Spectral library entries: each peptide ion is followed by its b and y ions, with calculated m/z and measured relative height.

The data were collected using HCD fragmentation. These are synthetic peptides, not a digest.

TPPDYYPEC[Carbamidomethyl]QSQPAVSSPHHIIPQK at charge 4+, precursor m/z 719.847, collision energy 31
    {147.113, 111} = y1
    {199.108, 173} = b2
    {275.171, 42} = y2
    {368.229, 31} = y6^2
    {372.224, 934} = y3
    {411.187, 31} = b4
    {470.933, 246} = y13^3
    {485.308, 107} = y4
    {528.801, 22} = y9^2
    {572.317, 118} = y10^2
    {574.251, 139} = b5
    {621.851, 111} = y11^2
    {657.370, 85} = y12^2
    {705.896, 999} = y13^2
    {714.025, 120} = y19^3
    {735.451, 59} = y6
    {737.314, 613} = b6
    {834.367, 29} = b7
    {957.486, 30} = y17^2
    {963.409, 203} = b8
    {969.563, 80} = y8
    {1056.595, 37} = y9
    {1070.534, 105} = y19^2
    {1123.440, 56} = b9
    {1143.627, 94} = y10
    {1242.695, 43} = y11
    {1410.785, 39} = y13

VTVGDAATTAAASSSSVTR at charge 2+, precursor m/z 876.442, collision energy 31
    {175.119, 102} = y1
    {201.123, 226} = b2
    {276.167, 58} = y2
    {357.213, 17} = b4
    {375.235, 20} = y3
    {462.267, 42} = y4
    {472.240, 97} = b5
    {543.277, 35} = b6
    {549.299, 70} = y5
    {614.314, 57} = b7
    {636.331, 139} = y6
    {723.363, 410} = y7
    {776.384, 27} = y17^2
    {794.400, 467} = y8
    {865.437, 727} = y9
    {936.474, 599} = y10
    {1037.522, 702} = y11
    {1138.570, 999} = y12
    {1209.607, 696} = y13
    {1280.644, 325} = y14
    {1377.649, 18} = b16
    {1395.671, 128} = y15
    {1452.693, 354} = y16
    {1551.761, 79} = y17

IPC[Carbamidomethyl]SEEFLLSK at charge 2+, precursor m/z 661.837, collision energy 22
    {147.113, 18} = y1
    {211.144, 48} = b2
    {234.145, 48} = y2
    {347.229, 23} = y3
    {371.175, 32} = b3
    {458.207, 4} = b4
    {460.313, 9} = y4
    {556.768, 80} = y9^2
    {587.249, 8} = b5
    {605.295, 999} = y10^2
    {607.381, 11} = y5
    {716.292, 10} = b6
    {736.424, 14} = y6
    {863.360, 17} = b7
    {865.467, 13} = y7
    {952.499, 54} = y8
    {976.444, 33} = b8
    {1089.529, 17} = b9
    {1112.529, 101} = y9
    {1176.561, 4} = b10
    {1209.582, 30} = y10

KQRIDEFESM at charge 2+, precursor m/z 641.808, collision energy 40
    {150.058, 999} = y1
    {237.090, 613} = y2
    {257.161, 67} = b2
    {321.190, 119} = b5^2
    {385.711, 120} = b6^2
    {413.262, 149} = b3
    {459.246, 73} = b7^2
    {526.346, 84} = b4
    {641.373, 621} = b5
    {770.416, 436} = b6
    {917.484, 132} = b7
    {1046.526, 156} = b8

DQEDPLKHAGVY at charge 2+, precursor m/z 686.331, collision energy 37
    {182.081, 489} = y1
    {244.093, 999} = b2
    {373.135, 162} = b3
    {394.227, 113} = y7^2
    {442.753, 85} = y8^2
    {482.230, 95} = b8^2
    {488.162, 71} = b4
    {546.259, 394} = b10^2
    {546.267, 394} = y5
    {674.362, 169} = y6
    {787.446, 71} = y7
    {884.499, 273} = y8

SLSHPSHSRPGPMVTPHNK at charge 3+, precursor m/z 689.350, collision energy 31
    {201.123, 118} = b2
    {261.156, 248} = y2
    {398.215, 109} = y3
    {425.214, 264} = b4
    {495.267, 130} = y4
    {522.267, 67} = b5
    {735.867, 90} = b14^2
    {772.891, 117} = y14^2
    {786.391, 205} = b15^2
    {821.418, 999} = y15^2
    {889.947, 72} = y16^2